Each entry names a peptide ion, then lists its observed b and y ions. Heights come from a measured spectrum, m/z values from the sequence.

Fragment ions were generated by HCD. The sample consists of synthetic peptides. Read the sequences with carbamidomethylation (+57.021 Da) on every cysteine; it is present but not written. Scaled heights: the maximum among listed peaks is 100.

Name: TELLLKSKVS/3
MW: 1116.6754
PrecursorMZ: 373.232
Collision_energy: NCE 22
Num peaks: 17
106.050 5 y1
205.118 3 y2
231.098 19 b2
274.674 3 y5^2
331.216 5 y6^2
333.213 1 y3
344.182 5 b3
387.758 12 y7^2
420.245 9 y4
444.300 100 y8^2
457.266 3 b4
506.824 2 b9^2
508.821 81 y9^2
548.340 9 y5
661.424 10 y6
774.508 4 y7
913.572 1 b8

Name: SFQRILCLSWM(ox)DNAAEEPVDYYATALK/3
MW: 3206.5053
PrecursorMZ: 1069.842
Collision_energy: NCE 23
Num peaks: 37
147.113 4 y1
235.108 2 b2
260.197 4 y2
331.234 6 y3
432.282 6 y4
503.319 8 y5
519.267 4 b4
570.800 26 y10^2
632.352 12 b5
635.322 4 y11^2
666.382 9 y6
719.852 2 b11^2
745.436 31 b6
829.445 9 y7
834.387 9 b13^2
869.906 41 b14^2
905.466 21 b7
944.472 13 y8
958.933 4 y17^2
969.945 12 b16^2
1018.550 40 b8
1034.467 15 b17^2
1043.541 7 y9
1095.488 3 y19^2
1105.582 22 b9
1140.594 100 y10
1152.031 2 y20^2
1269.636 32 y11
1291.662 10 b10
1398.679 34 y12
1438.697 5 b11
1469.716 29 y13
1540.753 6 y14
1553.724 3 b12
1654.796 3 y15
1738.804 2 b14
1769.823 2 y16

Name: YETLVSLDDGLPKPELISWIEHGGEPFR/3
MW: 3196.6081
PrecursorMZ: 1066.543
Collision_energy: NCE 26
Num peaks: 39
175.119 11 y1
293.113 36 b2
394.161 46 b3
400.196 11 y7^2
419.240 17 y3
464.717 6 y8^2
507.245 30 b4
521.259 3 y9^2
605.304 6 y5
606.313 28 b5
614.299 7 y10^2
657.815 9 y11^2
662.326 21 y6
693.345 7 b6
714.357 3 y12^2
770.899 3 y13^2
799.385 20 y7
806.429 6 b7
883.947 20 y15^2
885.962 4 b16^2
921.456 5 b8
928.427 16 y8
942.504 3 b17^2
996.521 65 y17^2
1036.483 6 b9
1041.511 13 y9
1053.062 4 y18^2
1081.573 30 y19^2
1093.505 5 b10
1139.087 18 y20^2
1196.600 37 y21^2
1253.142 22 y22^2
1296.658 87 y23^2
1297.163 100 b23^2
1314.623 13 y11
1346.193 29 y24^2
1402.734 7 y25^2
1453.258 9 y26^2
1766.886 5 y15

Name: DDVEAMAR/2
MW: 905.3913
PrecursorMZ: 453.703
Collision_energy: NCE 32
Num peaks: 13
175.119 13 y1
224.620 1 y4^2
231.061 34 b2
246.156 7 y2
330.130 7 b3
338.676 1 y6^2
377.197 14 y3
448.234 68 y4
459.172 1 b4
530.209 1 b5
577.276 100 y5
676.345 26 y6
791.372 1 y7

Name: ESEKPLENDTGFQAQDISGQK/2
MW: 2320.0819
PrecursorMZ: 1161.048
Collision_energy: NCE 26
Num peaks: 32
217.082 6 b2
332.193 15 y3
346.124 16 b3
419.225 43 y4
474.219 10 b4
532.309 34 y5
647.336 15 y6
684.356 11 b6
775.394 19 y7
813.399 16 b7
846.432 19 y8
924.442 46 y17^2
927.442 7 b8
974.490 7 y9
988.490 88 y18^2
1042.469 32 b9
1053.011 12 y19^2
1087.995 6 b20^2
1096.527 30 y20^2
1121.559 12 y10
1143.516 31 b10
1178.580 25 y11
1279.628 41 y12
1347.606 6 b12
1394.655 19 y13
1475.665 11 b13
1508.698 27 y14
1546.702 11 b14
1637.740 21 y15
1789.787 16 b16
1847.877 100 y17
1902.872 11 b17

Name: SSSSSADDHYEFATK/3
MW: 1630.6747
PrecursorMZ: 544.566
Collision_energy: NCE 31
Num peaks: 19
147.113 17 y1
175.071 41 b2
248.160 15 y2
319.198 7 y3
448.219 9 y7^2
466.266 12 y4
505.733 10 y8^2
563.246 11 y9^2
595.309 9 y5
598.765 20 y10^2
642.281 48 y11^2
685.797 49 y12^2
729.313 100 y13^2
758.372 12 y6
772.829 16 y14^2
895.431 7 y7
1010.458 6 y8
1125.485 7 y9
1196.522 3 y10

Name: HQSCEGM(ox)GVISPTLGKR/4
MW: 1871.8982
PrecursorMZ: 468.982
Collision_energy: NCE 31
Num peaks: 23
175.119 20 y1
257.097 4 b4^2
266.125 21 b2
287.687 5 y5^2
321.619 14 b5^2
336.214 100 y6^2
350.129 20 b6^2
353.157 16 b3
360.235 46 y3
379.730 80 y7^2
423.647 4 b7^2
436.272 45 y8^2
473.319 38 y4
513.187 40 b4
514.317 37 y10^2
574.367 24 y5
587.834 7 y11^2
642.230 12 b5
671.420 89 y6
699.252 69 b6
758.452 79 y7
871.536 42 y8
903.308 14 b8

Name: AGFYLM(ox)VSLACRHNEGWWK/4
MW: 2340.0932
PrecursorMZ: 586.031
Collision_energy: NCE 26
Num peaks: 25
129.066 17 b2
147.113 12 y1
276.134 20 b3
333.192 3 y2
439.198 3 b4
486.235 3 y11^3
515.246 7 y12^3
548.268 12 y13^3
552.282 6 b5
556.773 2 y8^2
576.293 14 y4
597.280 35 y14^3
634.975 94 y15^3
636.788 7 y9^2
672.307 40 y10^2
689.329 100 y16^3
699.317 15 b6
728.849 29 y11^2
738.352 43 y17^3
757.359 46 y18^3
772.365 72 y12^2
821.899 71 y13^2
895.417 55 y14^2
951.959 26 y15^2
1033.490 10 y16^2

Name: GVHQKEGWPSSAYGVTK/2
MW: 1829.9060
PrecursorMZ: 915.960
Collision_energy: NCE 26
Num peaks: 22
248.160 20 y2
294.156 32 b3
404.250 18 y4
422.215 47 b4
550.310 20 b5
567.314 18 y5
679.352 19 b6
736.374 16 b7
742.849 11 b14^2
769.386 4 y14^2
792.384 34 b15^2
837.915 61 y15^2
842.908 20 b16^2
887.450 4 y16^2
909.468 100 y9
922.453 74 b8
1095.547 15 y10
1152.568 29 y11
1264.607 6 b12
1281.611 31 y12
1409.706 28 y13
1537.765 5 y14

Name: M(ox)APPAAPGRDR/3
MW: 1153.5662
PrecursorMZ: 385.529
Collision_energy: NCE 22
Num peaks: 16
175.119 4 y1
219.080 13 b2
252.138 1 y4^2
290.146 1 y2
300.664 1 y5^2
316.133 1 b3
336.183 1 y6^2
371.701 1 y7^2
420.228 26 y8^2
468.754 100 y9^2
490.735 1 b10^2
504.273 7 y10^2
600.321 1 y5
671.358 1 y6
742.395 1 y7
839.448 1 y8

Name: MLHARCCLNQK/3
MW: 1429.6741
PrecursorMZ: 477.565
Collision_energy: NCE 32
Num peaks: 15
147.113 14 y1
245.132 7 b2
275.171 6 y2
382.191 10 b3
389.214 4 y3
489.734 4 y7^2
521.741 7 b8^2
525.253 53 y8^2
578.762 13 b9^2
593.782 100 y9^2
609.329 3 b5
642.792 5 b10^2
650.324 32 y10^2
1042.474 3 b8
1049.498 5 y8

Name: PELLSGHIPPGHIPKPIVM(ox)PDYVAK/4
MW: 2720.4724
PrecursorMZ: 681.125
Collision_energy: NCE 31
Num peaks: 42
147.113 19 y1
218.150 25 y2
227.103 61 b2
317.218 6 y3
340.187 31 b3
346.684 3 y6^2
367.695 77 b7^2
412.556 3 b12^3
420.202 2 y7^2
424.237 15 b8^2
450.251 2 b13^3
453.271 6 b4
472.764 4 b9^2
480.282 21 y4
540.303 3 b5
541.969 4 y14^3
560.976 2 y15^3
574.805 24 y10^2
593.327 13 y16^3
597.324 13 b6
618.330 18 b12^2
625.678 100 y17^3
638.852 6 y11^2
674.872 5 b13^2
687.378 16 y12^2
692.361 32 y6
734.383 86 b7
743.921 6 y13^2
748.073 5 b21^3
757.077 3 y21^3
794.772 4 y22^3
832.466 10 y23^3
840.961 3 y15^2
847.467 34 b8
875.480 7 y24^3
889.487 12 y16^2
938.013 51 y17^2
944.520 3 b9
994.556 3 y18^2
1098.594 2 b11
1148.602 19 y10
1373.750 11 y12

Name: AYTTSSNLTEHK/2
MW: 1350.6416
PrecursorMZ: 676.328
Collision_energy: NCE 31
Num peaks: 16
147.113 8 y1
235.108 74 b2
284.172 38 y2
336.155 27 b3
413.214 11 y3
458.230 9 y8^2
508.754 19 y9^2
514.262 30 y4
559.278 56 y10^2
627.346 14 y5
640.810 16 y11^2
741.389 21 y6
828.421 46 y7
915.453 100 y8
1016.501 82 y9
1117.548 100 y10

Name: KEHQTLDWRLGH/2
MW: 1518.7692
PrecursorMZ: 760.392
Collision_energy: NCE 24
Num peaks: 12
156.077 100 y1
326.182 10 y3
395.204 14 b3
563.294 8 y9^2
631.823 84 y10^2
668.363 70 y5
682.857 11 b11^2
696.344 32 y11^2
783.390 12 y6
852.421 47 b7
997.521 30 y8
1125.580 13 y9